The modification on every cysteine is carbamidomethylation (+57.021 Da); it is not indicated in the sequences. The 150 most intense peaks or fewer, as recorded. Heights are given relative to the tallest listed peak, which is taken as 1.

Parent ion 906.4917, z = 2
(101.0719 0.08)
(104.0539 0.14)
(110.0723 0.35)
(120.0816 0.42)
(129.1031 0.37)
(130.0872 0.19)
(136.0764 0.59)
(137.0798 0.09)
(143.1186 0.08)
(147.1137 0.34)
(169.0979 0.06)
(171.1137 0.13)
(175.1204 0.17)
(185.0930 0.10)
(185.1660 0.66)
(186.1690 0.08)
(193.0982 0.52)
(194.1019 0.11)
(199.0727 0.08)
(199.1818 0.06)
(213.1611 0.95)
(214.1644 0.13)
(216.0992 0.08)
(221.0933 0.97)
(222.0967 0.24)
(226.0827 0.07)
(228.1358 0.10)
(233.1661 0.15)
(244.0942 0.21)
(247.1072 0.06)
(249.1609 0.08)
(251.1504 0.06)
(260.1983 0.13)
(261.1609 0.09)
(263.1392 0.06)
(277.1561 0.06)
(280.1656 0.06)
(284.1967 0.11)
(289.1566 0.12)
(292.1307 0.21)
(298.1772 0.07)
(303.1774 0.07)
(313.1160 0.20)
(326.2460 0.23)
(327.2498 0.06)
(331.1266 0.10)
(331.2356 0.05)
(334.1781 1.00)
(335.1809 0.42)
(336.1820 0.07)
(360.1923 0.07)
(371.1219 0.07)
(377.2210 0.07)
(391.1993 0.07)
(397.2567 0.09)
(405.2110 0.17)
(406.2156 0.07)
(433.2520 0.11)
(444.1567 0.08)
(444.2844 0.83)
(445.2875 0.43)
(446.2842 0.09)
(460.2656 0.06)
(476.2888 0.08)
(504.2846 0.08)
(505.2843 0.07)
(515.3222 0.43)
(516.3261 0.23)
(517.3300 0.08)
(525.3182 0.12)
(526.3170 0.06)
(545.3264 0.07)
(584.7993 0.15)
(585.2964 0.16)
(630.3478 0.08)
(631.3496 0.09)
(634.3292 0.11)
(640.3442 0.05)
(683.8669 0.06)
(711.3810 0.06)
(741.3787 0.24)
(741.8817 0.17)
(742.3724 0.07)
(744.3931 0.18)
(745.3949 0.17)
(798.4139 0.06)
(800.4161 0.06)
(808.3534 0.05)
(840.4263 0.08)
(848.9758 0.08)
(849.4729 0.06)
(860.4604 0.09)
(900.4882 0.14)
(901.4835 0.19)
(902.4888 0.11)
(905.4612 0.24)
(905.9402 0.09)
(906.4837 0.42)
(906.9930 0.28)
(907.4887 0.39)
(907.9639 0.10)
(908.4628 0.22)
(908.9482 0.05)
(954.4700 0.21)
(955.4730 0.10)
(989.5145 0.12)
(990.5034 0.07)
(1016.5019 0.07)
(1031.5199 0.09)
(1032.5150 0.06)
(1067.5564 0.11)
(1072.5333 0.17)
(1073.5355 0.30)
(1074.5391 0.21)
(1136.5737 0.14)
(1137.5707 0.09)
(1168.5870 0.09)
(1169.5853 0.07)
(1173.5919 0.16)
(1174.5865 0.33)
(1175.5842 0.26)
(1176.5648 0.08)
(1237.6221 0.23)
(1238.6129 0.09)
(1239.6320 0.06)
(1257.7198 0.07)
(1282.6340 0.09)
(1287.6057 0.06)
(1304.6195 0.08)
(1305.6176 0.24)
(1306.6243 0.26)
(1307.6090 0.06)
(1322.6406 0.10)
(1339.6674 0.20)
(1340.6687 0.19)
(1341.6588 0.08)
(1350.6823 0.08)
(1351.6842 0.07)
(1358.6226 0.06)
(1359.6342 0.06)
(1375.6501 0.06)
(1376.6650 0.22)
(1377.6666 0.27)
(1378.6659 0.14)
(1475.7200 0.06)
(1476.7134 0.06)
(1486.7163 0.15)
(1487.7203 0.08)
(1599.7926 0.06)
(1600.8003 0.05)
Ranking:
1) IVLFGNTINEADQHLK (prob. 99%)
Chemical formula: C81H130N22O25
Theoretical neutral mass: 1810.9577 Da
Precursor error: +6.1 ppm
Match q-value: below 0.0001
Protein: L-serine ammonia-lyase (CHA1, A0A1D8PGA8)
Protein positions: 123-138
Organism: Candida albicans
Residues the ladder does not order: I1-V2
Assignments:
101.0719 imm Q
110.0723 imm H
120.0816 imm F
129.1031 y1-H2O
130.0872 y1-NH3
147.1137 y1
185.1660 a2
186.1690 a2 iso1
213.1611 b2
214.1644 b2 iso1
260.1983 y2
326.2460 b3
327.2498 b3 iso1
397.2567 y3
525.3182 y4
526.3170 y4 iso1
584.7993 y10++
585.2964 y10++ iso1
640.3442 y5
711.3810 y6
800.4161 y14++
840.4263 y7
954.4700 y8
955.4730 y8 iso1
1067.5564 y9
1282.6340 y11
1322.6406 y12-NH3
1339.6674 y12
1340.6687 y12 iso1

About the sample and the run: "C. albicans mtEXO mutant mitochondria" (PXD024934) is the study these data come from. The origin of the sample is Candida albicans. The sample: material: isolated mitochondria; extract: FASP trypsin digest. The proteins were cleaved with trypsin. The mass spectrometer used was LTQ Orbitrap Elite, with HCD as the fragmentation method.